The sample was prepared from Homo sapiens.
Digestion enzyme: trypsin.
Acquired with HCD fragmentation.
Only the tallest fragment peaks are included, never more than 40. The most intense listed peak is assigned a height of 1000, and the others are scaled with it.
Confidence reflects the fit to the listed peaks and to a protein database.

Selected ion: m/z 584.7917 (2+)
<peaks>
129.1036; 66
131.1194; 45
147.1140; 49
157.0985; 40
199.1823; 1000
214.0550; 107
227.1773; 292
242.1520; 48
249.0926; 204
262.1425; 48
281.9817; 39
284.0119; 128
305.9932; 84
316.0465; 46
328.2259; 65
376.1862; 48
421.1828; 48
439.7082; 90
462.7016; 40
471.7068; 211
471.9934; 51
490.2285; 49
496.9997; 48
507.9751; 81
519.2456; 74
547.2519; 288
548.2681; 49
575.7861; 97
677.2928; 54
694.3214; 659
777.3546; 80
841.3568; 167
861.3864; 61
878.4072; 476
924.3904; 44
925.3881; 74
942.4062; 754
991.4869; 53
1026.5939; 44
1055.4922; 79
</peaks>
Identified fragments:
| m/z | ion |
|---|---|
| 129.1036 | y1-H2O |
| 147.1140 | y1 |
| 199.1823 | a2 |
| 227.1773 | b2 |
| 249.0926 | internal TM[Oxidation] |
| 262.1425 | y2 |
| 328.2259 | b3 |
| 376.1862 | y3 |
| 421.1828 | y7^2 |
| 439.7082 | y8-CH4SO^2 |
| 462.7016 | y8-H2O^2 |
| 471.7068 | y8^2 |
| 490.2285 | y4 |
| 519.2456 | y9-H2O^2 |
| 547.2519 | y5 |
| 575.7861 | precursor-H2O^2 |
| 677.2928 | y6-NH3 |
| 694.3214 | y6 |
| 777.3546 | y7-CH4SO |
| 841.3568 | y7 |
| 878.4072 | y8-CH4SO |
| 924.3904 | y8-H2O |
| 925.3881 | y8-NH3 |
| 942.4062 | y8 |
| 991.4869 | y9-CH4SO |
| 1055.4922 | y9 |
Proposed peptide: IITM[Oxidation]FGNNDK
Assignment confidence: 0.99
Calculated mass: 1167.5594 Da | Mass error: +8.1 ppm | Cleavages seen: 9 of 9 | Protein's organism: Homo sapiens | Measured neutral mass: 1167.569 Da | Order taken from the database: none